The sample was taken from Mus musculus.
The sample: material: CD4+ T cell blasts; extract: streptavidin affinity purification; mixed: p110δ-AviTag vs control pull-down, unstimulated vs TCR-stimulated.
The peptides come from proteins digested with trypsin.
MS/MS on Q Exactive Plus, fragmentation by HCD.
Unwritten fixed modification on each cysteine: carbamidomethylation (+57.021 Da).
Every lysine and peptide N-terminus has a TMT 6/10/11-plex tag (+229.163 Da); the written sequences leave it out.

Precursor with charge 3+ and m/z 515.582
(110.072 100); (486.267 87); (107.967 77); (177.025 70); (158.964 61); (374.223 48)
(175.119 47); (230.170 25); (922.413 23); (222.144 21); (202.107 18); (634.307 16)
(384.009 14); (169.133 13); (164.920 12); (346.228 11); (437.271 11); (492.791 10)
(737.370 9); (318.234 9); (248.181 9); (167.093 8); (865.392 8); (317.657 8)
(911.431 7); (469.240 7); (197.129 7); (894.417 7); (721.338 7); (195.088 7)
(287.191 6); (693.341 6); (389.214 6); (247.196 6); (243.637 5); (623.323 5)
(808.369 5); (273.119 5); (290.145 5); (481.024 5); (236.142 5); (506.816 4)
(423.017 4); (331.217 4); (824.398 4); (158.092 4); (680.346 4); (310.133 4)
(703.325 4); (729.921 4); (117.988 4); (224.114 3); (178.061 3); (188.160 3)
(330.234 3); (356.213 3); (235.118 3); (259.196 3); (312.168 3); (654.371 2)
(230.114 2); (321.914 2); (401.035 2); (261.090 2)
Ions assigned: 175.119 y1+, 290.145 y2+, 389.214 y3+, 486.267 y4+, 243.637 y4++, 623.323 y5+, 312.168 y5++, 680.346 y6+, 737.370 y7+, 824.398 y8+, 911.431 y9+, 287.191 b1+, 374.223 b2+, 634.307 b4+, 721.338 b5+, 808.369 b6+, 865.392 b7+, 922.413 b8+, 158.092 y1-NH3+, 273.119 y2-NH3+, 469.240 y4-NH3+, 356.213 b2-H2O+, 703.325 b5-H2O+, 259.196 a1+, 346.228 a2+, 693.341 a5+, 894.417 a8+, 167.093 GH-CO internal, 169.133 PV-CO internal, 195.088 GH internal, 197.129 PV internal, 235.118 HP internal, 261.090 PM(diox) internal, 110.072 imm H, 230.170 tag ion
Peptide call: GSPM(diox)SSGGHPVDR, probability 0.90
Modifications: dioxidation on M4 | Chemical formula: C59[13C]4H102N19[15N]O23S | Monoisotopic mass: 1543.7252 Da | Neutral mass: 1543.724 Da | Order taken from the database: P3-M4